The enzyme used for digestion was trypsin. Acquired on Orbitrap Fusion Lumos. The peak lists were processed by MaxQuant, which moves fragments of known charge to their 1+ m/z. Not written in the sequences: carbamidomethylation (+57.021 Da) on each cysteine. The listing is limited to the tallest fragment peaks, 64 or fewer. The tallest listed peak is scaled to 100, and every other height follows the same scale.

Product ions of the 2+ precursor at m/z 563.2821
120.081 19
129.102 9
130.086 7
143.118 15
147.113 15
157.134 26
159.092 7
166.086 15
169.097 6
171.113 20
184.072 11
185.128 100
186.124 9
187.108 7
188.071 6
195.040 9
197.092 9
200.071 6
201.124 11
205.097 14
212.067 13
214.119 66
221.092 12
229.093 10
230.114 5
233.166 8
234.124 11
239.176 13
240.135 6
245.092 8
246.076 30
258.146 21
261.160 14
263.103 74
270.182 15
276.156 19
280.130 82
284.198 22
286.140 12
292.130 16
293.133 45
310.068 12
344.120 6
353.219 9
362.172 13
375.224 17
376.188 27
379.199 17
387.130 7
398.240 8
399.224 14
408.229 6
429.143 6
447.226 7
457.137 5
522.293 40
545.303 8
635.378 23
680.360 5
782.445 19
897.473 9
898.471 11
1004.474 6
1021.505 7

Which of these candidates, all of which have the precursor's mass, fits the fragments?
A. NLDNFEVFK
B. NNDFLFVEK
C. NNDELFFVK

Answer: B
For the b and y ions, the match counts are 2 for A, 9 for B and 5 for C.

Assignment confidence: 0.99
Annotation:
- 147.113: y1
- 276.156: y2
- 375.224: y3
- 522.293: y4
- 635.378: y5
- 782.445: y6
- 897.473: y7
- 229.093: b2
- 344.120: b3
- 129.102: y1-H2O
- 130.086: y1-NH3
- 258.146: y2-H2O
- 212.067: b2-NH3
- 120.081: imm(F)